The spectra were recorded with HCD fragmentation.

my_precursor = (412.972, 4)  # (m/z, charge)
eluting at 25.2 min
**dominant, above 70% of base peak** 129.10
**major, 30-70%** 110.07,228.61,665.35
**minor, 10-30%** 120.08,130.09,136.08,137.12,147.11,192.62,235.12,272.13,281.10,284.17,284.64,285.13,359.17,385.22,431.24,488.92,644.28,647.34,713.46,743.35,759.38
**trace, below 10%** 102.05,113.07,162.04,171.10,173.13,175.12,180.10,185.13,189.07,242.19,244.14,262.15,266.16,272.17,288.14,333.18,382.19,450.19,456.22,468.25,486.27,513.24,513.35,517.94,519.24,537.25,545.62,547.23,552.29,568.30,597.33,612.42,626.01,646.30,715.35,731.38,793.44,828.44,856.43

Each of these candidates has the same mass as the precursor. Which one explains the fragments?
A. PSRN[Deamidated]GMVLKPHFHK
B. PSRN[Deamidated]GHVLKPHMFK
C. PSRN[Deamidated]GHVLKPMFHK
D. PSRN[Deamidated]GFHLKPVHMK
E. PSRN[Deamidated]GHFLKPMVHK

Selected: A, PSRN[Deamidated]GMVLKPHFHK. Number of matched b and y ions: 16 for A, 7 for B, 9 for C, 8 for D and 9 for E.

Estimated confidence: 0.99
Annotated peaks:
  110.07 Imm-H
  120.08 Imm-F
  129.10 y1-18
  130.09 y1-17
  147.11 y1
  171.10 b3(2+)
  228.61 b4(2+)
  266.16 y2-18
  284.17 y2
  288.14 GMV internal
  333.18 y5(2+)
  359.17 SRN[Deamidated] internal
  382.19 PHF internal
  431.24 y3
  456.22 b4
  513.24 b5
  517.94 y13(3+)
  519.24 PHFH internal
  568.30 y4
  597.33 y10(2+)
  644.28 b6
  665.35 y5
  715.35 a7
  743.35 b7
  793.44 y6
  828.44 a8
  856.43 b8